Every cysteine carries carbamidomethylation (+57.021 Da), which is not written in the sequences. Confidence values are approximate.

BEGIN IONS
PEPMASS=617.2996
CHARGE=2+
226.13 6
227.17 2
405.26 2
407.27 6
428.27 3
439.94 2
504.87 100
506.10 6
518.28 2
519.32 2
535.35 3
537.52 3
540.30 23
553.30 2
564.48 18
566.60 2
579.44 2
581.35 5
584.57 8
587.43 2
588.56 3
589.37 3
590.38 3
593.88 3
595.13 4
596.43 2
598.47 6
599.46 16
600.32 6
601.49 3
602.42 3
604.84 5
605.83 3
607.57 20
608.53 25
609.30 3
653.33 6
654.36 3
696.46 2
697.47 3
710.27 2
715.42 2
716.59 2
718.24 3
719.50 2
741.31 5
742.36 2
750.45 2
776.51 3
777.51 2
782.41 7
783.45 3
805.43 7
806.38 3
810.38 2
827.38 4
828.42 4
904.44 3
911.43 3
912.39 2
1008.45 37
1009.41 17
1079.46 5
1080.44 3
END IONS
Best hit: GPAPEEFVMTR (very strong)
Order not shown by the fragments: G1-P2, F7-V8, M9-R11
Peak labels: 407.27 is y3 | 653.33 is y5 | 782.41 is y6 | 911.43 is y7 | 1008.45 is y8 | 504.87 is y8^2+ | 1079.46 is y9 | 540.30 is y9^2+ | 226.13 is b3 | 581.35 is b6 | 827.38 is b8 | 710.27 is b7-18 | 810.38 is b8-17 | 553.30 is a6 | 608.53 is p-18^2+ | 654.36 is y5 M+1 | 783.45 is y6 M+1 | 912.39 is y7 M+1 | 1009.41 is y8 M+1 | 1080.44 is y9 M+1

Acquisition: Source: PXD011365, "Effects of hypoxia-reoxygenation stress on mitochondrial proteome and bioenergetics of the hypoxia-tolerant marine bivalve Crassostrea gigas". The sample originates from Magallana gigas. Conditions of this sample: material: gill mitochondria; extract: phosphoprotein-enriched mitochondrial proteins. The sample was digested using trypsin. Expect fragment mass errors of up to 0.5 m/z.